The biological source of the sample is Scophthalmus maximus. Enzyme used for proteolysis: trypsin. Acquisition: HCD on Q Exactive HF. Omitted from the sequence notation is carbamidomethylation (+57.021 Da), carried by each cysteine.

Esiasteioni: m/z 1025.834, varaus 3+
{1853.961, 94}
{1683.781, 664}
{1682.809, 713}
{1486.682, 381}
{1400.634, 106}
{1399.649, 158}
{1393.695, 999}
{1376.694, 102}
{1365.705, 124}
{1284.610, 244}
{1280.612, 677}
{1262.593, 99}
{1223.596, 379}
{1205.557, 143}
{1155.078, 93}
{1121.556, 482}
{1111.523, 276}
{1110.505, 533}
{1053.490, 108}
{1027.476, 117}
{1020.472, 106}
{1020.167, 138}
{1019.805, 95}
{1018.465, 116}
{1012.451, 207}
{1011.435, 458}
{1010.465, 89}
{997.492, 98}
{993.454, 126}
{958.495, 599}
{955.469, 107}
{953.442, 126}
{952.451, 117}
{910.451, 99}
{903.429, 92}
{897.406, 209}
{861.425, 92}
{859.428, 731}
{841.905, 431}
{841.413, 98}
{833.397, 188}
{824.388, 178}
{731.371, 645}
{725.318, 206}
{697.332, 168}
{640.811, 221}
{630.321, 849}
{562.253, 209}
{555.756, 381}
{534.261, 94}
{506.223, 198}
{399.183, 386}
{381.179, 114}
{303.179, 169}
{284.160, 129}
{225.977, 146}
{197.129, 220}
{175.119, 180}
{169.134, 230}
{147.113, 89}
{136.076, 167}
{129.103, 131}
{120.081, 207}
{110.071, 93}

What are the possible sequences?
EVTEHSDVNVLGLPVSDYYVQTPTEQR
Estimated confidence: 99%
Close rivals: none found

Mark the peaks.
b13 1393.695 | y5 630.321 | y7 859.428 | y14 1682.809 | b12 1280.612 | y6 731.371 | y8 958.495 | b10 1110.505 | y9 1121.556 | b9 1011.435 | y14 2+ 841.905 | b10 2+ 555.756 | y12 1486.682 | b11 1223.596 | y10 1284.610 | internal PV-CO 169.134 | b12 2+ 640.811 | internal PV 197.129 | internal PVSDY 562.253 | b8 897.406 | internal PVSDYY 725.318 | b9 2+ 506.223 | y14-NH3 2+ 833.397 | y1 175.119 | y2 303.179 | imm. Y 136.076 | y11 1399.649 | parent-NH3 3+ 1020.167 | internal PVS 284.160 | a13 1365.705 | b12-H2O 1262.593 | y7-H2O 841.413 | imm. H 110.071

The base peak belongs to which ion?
Identity of m/z 1393.695: b13 - the first 13 residues (EVTEHSDVNVLGL), charge 1+.

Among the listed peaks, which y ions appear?
y1, y2, y5, y6, y7, y8, y9, y10, y11, y12 and y14.

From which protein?
Hexose-6-phosphate dehydrogenase (glucose 1-dehydrogenase) (h6pd, A0A2U9BF73), residues 430 to 456; it is shared, with other genes numbering 1.